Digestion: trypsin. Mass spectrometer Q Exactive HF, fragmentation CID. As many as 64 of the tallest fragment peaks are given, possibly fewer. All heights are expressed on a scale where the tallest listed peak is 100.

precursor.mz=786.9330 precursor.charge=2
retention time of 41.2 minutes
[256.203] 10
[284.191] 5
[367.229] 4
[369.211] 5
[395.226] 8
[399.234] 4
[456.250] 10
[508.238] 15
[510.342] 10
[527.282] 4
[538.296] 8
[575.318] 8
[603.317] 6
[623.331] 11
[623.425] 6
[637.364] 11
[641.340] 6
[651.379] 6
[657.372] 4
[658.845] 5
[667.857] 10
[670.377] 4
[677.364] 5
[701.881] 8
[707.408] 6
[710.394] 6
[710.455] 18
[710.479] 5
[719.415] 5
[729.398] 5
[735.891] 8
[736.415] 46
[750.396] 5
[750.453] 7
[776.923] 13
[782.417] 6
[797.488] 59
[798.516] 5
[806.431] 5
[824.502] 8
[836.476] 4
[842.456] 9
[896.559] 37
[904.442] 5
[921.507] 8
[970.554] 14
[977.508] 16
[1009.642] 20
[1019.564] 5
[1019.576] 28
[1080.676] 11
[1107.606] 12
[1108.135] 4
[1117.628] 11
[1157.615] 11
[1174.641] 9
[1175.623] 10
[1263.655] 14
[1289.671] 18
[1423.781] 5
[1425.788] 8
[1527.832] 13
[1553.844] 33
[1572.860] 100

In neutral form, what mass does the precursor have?
Taking the proton mass 1.00728 off the m/z and then multiplying by 2 gives 1571.851 Da.

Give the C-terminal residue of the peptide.
K (lysine).

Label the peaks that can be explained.
  710.394 y5
  970.554 y7 +FI
  1117.628 y8 +F
  1174.641 y9 +G
  1289.671 y10 +D
  701.881 y11^2 +L
  284.191 b2 +(cam)-LL
  456.250 b4 +DG
  603.317 b5 +F
  750.396 b6 +F
  1019.564 b8 +IR
  1157.615 y9-NH3
  623.331 b10-H2O^2
  256.203 a2
  575.318 a5
  1572.860 prec

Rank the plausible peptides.
1) (cam)-LLDGFFIRPFYK (good)

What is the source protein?
E3 ubiquitin-protein ligase NEDD4 (Nedd4, P46935), residues 638 to 649 (not unique: other genes encoding it, 1).